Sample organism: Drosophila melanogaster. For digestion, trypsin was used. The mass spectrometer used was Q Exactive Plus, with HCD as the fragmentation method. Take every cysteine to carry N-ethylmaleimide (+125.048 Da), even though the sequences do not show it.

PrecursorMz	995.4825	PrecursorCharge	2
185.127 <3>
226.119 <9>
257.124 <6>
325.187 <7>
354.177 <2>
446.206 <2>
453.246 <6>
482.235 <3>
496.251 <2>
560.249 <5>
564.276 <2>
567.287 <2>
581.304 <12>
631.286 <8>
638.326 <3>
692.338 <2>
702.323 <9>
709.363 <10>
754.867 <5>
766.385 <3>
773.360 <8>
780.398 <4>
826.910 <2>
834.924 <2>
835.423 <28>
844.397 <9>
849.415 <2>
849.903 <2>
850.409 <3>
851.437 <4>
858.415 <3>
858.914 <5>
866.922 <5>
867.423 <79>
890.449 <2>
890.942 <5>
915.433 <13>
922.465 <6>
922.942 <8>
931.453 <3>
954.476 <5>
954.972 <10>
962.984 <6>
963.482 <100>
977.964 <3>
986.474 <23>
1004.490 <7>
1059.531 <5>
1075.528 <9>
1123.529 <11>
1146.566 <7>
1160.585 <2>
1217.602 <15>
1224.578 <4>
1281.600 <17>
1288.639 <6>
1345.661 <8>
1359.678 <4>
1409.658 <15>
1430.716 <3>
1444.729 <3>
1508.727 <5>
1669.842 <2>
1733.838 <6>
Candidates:
#1 GAQPQVQGTHAAAAAANNM(+15.99)R(+10.01) (confidence 0.99)
Explained intensity: 73%
Backbone bonds with an ion: 17 of 19
Protein: Polyadenylate-binding protein (pAbp, P21187)
Organism: Drosophila melanogaster
Residues whose order the peaks leave open: G1-A2, N18-M19
Assigned peaks: parent-CH4SO++ 963.48 | y10 986.47 | y13 1281.60 | y14 1409.66 | b13 1217.60 | y9 915.43 | b6 581.30 | y11 1123.53 | b7 709.36 | internal QP 226.12 | y8 844.40 | b11 1075.53 | y6 702.32 | y18-NH3++ 922.94 | y7 773.36 | y14-CH4SO 1345.66 | y5 631.29 | b12 1146.57 | b10 1004.49 | internal PQV 325.19 | b14 1288.64 | y17 1733.84 | internal QPQV 453.25 | b3 257.12 | y17-NH3++ 858.91 | y15 1508.73 | y15++ 754.87 | y11-CH4SO 1059.53 | y4 560.25 | y9-CH4SO 851.44 | b15 1359.68 | y8-CH4SO 780.40 | y12 1224.58 | y1 185.13 | b5 482.24 | y18++ 931.45 | y17-H2O++ 858.42 | b8 766.39 | y6-CH4SO 638.33 | b16 1430.72 | b9-NH3 850.41 | y15-CH4SO 1444.73 | y12-CH4SO 1160.59 | y17-CH4SO 1669.84 | b4 354.18 | y5-CH4SO 567.29 | b7-NH3 692.34 | b6-NH3 564.28 | y4-CH4SO 496.25 | b9-H2O 849.42 | y3 446.21